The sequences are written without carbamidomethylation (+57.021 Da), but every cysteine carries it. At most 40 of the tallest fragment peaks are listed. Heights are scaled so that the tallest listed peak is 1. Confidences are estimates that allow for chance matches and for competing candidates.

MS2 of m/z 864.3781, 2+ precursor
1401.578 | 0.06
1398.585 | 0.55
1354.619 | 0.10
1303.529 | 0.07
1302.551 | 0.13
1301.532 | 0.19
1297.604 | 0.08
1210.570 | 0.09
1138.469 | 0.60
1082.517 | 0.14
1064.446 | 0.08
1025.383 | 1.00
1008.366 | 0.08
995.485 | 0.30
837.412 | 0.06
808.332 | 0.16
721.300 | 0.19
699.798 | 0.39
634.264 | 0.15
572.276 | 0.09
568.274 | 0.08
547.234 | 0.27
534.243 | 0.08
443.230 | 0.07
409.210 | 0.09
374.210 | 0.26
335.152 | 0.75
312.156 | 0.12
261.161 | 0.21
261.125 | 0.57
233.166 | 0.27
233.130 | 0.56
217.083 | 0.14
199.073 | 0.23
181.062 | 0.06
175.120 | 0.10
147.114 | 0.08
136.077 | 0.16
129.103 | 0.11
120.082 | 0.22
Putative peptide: ESLPYLCGSSSPDCR (confidence 99%)
Mods: only the fixed ones
Precursor mass error: +7.3 ppm
Share of listed intensity explained: 75%
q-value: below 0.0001
Precursor neutral mass: 1726.742 Da
Residues the ladder does not order: E1-S2, C7-G8, P12-D13
Labelled peaks: 136.077 imm Y | 175.120 y1 | 199.073 b2-H2O | 217.083 b2 | 233.130 internal PY-CO | 261.125 internal PY | 312.156 b3-H2O | 335.152 y2 | 374.210 internal LPY | 409.210 b4-H2O | 534.243 internal PYLC | 547.234 y4 | 572.276 b5-H2O | 634.264 y5 | 699.798 y12^2 | 721.300 y6 | 808.332 y7 | 1008.366 y9-NH3 | 1025.383 y9 | 1138.469 y10 | 1301.532 y11 | 1398.585 y12

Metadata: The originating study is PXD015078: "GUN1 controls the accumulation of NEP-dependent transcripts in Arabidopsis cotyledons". organism=Arabidopsis thaliana. Recorded for this sample: strain: Col-0; genotype: wild type; material: seedlings (cotyledons); treatment: lincomycin; time: 6 days after sowing; extract: soluble protein fraction. Protein cleavage by trypsin. MS used: Q Exactive.